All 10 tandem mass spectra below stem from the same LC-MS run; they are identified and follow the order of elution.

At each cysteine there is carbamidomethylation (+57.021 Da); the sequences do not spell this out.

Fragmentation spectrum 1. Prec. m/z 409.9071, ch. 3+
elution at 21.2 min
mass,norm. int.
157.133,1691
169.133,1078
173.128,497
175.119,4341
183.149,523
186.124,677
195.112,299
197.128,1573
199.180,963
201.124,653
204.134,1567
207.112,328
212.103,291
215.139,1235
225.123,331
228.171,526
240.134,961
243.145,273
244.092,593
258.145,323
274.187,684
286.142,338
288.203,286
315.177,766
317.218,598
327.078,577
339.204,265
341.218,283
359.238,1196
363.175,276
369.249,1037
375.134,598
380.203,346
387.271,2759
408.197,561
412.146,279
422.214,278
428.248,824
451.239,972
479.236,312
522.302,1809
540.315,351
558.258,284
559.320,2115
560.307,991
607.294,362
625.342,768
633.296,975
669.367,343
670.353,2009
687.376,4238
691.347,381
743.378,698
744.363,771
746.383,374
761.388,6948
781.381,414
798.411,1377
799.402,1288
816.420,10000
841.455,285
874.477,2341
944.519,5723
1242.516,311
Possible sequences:
1) LAVKEQGDLVR, confident
Assignments:
175.119	y1
274.187	y2
387.271	y3
559.320	y5
687.376	y6
816.420	y7
944.519	y8
669.367	y6-H2O
670.353	y6-NH3
798.411	y7-H2O
157.133	a2
228.171	int(VK)
240.134	int(KE-H2O)
258.145	int(KE)
286.142	int(GDL)
428.248	int(AVKE)

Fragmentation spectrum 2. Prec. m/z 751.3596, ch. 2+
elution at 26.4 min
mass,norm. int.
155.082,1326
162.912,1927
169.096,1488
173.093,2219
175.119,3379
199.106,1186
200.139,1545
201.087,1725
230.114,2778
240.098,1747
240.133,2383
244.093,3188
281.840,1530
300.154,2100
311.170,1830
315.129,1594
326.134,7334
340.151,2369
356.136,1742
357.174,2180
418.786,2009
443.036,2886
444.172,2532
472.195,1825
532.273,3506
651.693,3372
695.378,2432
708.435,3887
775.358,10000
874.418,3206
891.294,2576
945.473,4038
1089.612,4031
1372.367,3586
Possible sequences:
1) AEQDLAVGADAEGQK, fairly confident
Assignments:
532.273	y5
775.358	y8
874.418	y9
201.087	b2
444.172	b4
173.093	a2
244.093	int(GAD)
300.154	int(DLA)
315.129	int(EGQ)
357.174	int(QDL)

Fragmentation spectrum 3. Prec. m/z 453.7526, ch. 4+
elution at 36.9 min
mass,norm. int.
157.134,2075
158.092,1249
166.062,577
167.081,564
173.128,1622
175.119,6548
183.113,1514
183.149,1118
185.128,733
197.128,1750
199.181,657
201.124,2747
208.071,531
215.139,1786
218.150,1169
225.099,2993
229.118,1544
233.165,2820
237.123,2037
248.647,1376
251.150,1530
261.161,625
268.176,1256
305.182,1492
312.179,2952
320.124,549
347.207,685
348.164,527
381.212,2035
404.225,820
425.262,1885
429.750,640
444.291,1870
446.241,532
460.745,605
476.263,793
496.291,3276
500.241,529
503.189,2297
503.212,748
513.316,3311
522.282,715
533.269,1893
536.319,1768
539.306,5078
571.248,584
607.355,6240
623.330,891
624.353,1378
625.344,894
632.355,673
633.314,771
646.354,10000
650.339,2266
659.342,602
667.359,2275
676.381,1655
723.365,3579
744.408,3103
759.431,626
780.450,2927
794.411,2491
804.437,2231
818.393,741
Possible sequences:
1) KRLDYQVELQNLHR, confident
Assignments:
175.119	y1
312.179	y2
425.262	y3
539.306	y4
667.359	y5
780.450	y6
650.339	y10++
513.316	b4
676.381	b5
804.437	b6
158.092	y1-NH3
522.282	y4-NH3
446.241	y7-H2O++
268.176	b2-NH3
496.291	b4-NH3
248.647	b4-NH3++

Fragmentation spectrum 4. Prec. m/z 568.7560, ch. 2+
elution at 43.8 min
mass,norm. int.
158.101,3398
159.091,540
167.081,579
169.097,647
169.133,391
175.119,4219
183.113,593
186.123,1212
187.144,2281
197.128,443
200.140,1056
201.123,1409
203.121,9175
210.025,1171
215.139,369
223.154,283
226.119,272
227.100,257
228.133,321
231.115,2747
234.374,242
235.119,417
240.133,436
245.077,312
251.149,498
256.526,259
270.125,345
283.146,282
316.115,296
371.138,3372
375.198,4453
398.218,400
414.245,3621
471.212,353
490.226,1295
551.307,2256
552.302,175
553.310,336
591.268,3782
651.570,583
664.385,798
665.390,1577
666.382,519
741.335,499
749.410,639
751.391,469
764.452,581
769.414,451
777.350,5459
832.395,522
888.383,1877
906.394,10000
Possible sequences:
1) MVEWTDAER, confident
Assignments:
175.119	y1
375.198	y3
490.226	y4
591.268	y5
777.350	y6
906.394	y7
231.115	b2
888.383	y7-H2O
203.121	a2
316.115	int(DAE)
159.091	imm W

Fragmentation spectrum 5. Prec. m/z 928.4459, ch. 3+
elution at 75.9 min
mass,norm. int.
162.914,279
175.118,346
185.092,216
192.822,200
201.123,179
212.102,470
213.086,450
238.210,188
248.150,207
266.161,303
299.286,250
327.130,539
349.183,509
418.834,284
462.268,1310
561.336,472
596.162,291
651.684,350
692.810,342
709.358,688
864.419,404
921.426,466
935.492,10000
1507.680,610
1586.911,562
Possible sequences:
1) HKTDLNPDNLQGGDDLDPNYVLSSR, fairly confident
Assignments:
175.118	y1
349.183	y3
462.268	y4
561.336	y5
935.492	y8
1507.680	y14
266.161	b2
709.358	b6
921.426	b8
248.150	b2-H2O
185.092	int(PD-CO)
201.123	int(LS)
212.102	int(NP)
213.086	int(PD)
327.130	int(NPD)

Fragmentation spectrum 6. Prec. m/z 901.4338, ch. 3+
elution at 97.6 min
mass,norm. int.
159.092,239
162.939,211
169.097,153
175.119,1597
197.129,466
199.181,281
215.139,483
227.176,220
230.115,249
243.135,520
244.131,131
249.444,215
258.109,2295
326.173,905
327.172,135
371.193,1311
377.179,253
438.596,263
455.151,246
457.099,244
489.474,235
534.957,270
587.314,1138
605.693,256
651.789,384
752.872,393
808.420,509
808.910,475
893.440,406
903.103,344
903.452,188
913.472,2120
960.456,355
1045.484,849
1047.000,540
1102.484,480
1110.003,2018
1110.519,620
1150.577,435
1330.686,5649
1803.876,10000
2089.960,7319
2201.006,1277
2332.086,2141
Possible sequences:
1) GAELLEGNDGMLGDNFRPTQPLSDR, fairly confident
Assignments:
175.119	y1
377.179	y3
587.314	y5
913.472	y8
1330.686	y11
808.420	y14++
1803.876	y16
2089.960	y19
1045.484	y19++
1110.003	y20++
2332.086	y21
258.109	b3
371.193	b4
893.440	y16-H2O++
2201.006	y20-H2O
230.115	a3
199.181	int(LL-CO)
215.139	int(EL-CO)
227.176	int(LL)
243.135	int(EL)

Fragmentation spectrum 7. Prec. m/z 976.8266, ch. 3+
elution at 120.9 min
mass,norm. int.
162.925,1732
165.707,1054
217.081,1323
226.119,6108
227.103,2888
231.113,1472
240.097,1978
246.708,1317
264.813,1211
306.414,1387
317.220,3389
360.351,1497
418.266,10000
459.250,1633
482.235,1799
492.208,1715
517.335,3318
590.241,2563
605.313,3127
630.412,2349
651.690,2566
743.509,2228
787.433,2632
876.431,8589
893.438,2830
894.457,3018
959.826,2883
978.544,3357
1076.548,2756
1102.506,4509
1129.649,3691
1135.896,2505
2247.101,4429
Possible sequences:
1) QTAAIHAEAPEFTDMSVEQEILVTGIK, fairly confident
Assignments:
317.220	y3
418.266	y4
517.335	y5
630.412	y6
743.509	y7
1129.649	y10
893.438	b9
605.313	b6-NH3
876.431	b9-NH3
1102.506	b11-NH3
217.081	int(TD)
227.103	int(PE)

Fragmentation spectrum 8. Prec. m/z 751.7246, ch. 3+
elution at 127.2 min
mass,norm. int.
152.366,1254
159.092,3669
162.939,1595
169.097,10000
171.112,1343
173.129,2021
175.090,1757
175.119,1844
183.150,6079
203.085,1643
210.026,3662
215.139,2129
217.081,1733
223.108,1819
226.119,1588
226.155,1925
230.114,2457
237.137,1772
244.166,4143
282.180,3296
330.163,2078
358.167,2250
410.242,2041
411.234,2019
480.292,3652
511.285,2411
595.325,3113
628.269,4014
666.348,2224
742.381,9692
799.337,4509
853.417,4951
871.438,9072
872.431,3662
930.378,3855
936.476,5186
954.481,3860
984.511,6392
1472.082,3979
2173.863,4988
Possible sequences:
1) AMPALQTQVDTLLEFDVHPK, fairly confident
Assignments:
244.166	y2
480.292	y4
595.325	y5
742.381	y6
871.438	y7
984.511	y8
203.085	b2
226.155	y2-H2O
853.417	y7-H2O
175.090	a2
282.180	int(PAL)
330.163	int(DTL)
410.242	int(PALQ)
511.285	int(PALQT)

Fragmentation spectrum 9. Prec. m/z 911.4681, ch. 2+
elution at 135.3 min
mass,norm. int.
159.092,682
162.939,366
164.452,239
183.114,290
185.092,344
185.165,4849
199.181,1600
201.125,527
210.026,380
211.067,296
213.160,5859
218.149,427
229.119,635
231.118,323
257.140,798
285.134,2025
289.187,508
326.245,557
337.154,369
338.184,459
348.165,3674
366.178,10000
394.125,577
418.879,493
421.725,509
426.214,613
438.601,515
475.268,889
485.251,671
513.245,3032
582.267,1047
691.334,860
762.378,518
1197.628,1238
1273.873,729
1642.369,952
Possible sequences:
1) LVILDDYDLASEWAAK, fairly confident
Assignments:
218.149	y2
289.187	y3
475.268	y4
691.334	y6
762.378	y7
213.160	b2
326.245	b3
201.125	y2-NH3
185.165	a2
394.125	int(DDY)
159.092	imm W

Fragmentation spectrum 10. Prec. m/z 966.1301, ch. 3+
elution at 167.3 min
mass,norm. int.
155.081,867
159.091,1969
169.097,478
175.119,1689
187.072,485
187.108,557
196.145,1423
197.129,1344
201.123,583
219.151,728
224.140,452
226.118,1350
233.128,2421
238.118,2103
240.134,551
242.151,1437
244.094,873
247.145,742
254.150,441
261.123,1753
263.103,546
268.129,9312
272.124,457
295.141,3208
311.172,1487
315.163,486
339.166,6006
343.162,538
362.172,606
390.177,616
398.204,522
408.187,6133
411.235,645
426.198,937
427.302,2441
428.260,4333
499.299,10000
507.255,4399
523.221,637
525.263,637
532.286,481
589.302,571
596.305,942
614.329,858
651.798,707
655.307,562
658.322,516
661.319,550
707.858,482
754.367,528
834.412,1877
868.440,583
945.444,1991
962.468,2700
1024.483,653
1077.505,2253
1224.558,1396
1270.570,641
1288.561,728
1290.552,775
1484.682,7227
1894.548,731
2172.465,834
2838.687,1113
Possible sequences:
1) (ac)-AGPASVAGDVFVDALPYFDQGYDAPGVR, confident
Assignments:
175.119	y1
428.260	y4
499.299	y5
614.329	y6
834.412	y8
962.468	y9
1077.505	y10
1224.558	y11
1484.682	y13
268.129	b3
339.166	b4
426.198	b5
525.263	b6
596.305	b7
411.235	y4-NH3
945.444	y9-NH3
408.187	b5-H2O
507.255	b6-H2O
240.134	a3
311.172	a4
398.204	a5
155.081	int(GP)
169.097	int(PA)
187.072	int(DA)
187.108	int(SV)
219.151	int(VF-CO)
226.118	int(GPA)
233.128	int(PY-CO)
244.094	int(DQ)
247.145	int(VF)
254.150	int(PGV)
261.123	int(PY)
263.103	int(FD)
272.124	int(GDV)
343.162	int(VAGD)
362.172	int(DVF)
523.221	int(PYFD)

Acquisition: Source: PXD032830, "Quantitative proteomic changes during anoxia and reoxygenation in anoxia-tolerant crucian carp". The sample: organism: Carassius carassius. Peptides were produced with trypsin as the protease. Measured on Q Exactive.